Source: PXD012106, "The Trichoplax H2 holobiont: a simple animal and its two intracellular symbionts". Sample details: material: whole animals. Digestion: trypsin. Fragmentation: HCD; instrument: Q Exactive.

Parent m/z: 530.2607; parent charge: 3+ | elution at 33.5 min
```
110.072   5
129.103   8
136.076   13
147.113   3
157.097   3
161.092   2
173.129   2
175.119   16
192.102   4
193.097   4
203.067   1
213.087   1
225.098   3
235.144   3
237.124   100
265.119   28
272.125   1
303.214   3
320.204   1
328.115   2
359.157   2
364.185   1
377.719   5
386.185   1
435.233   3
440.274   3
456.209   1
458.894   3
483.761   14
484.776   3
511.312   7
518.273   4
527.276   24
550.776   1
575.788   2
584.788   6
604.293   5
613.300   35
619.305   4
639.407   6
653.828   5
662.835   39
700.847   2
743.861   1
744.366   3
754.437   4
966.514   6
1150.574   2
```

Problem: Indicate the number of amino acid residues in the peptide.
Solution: Number of residues: 14.

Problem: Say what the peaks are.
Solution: y1 +R = 175.119 | y2 +K = 303.214 | y3 +H = 440.274 | y4 +A = 511.312 | y5 +K = 639.407 | y5++ = 320.204 | y6 +D = 754.437 | y6++ = 377.719 | y7++ +D = 435.233 | y8 +P = 966.514 | y8++ = 483.761 | y9++ +S = 527.276 | y10++ +D = 584.788 | y11++ +G = 613.300 | y12++ +V = 662.835 | y13++ +Y = 744.366 | b2 +TY = 265.119 | b3 +V = 364.185 | y9-H2O++ = 518.273 | y10-H2O++ = 575.788 | y11-H2O++ = 604.293 | y12-H2O++ = 653.828 | a2 = 237.124 | int VG-CO = 129.103 | int VG = 157.097 | int DS = 203.067 | int PD = 213.087 | int VGD = 272.125 | int PDD = 328.115 | int DDK = 359.157 | int PDDK = 456.209 | immonium H = 110.072 | immonium Y = 136.076

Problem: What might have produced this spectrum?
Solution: TYVGDSPDDKAHKR
Match probability: 99%
Next best: none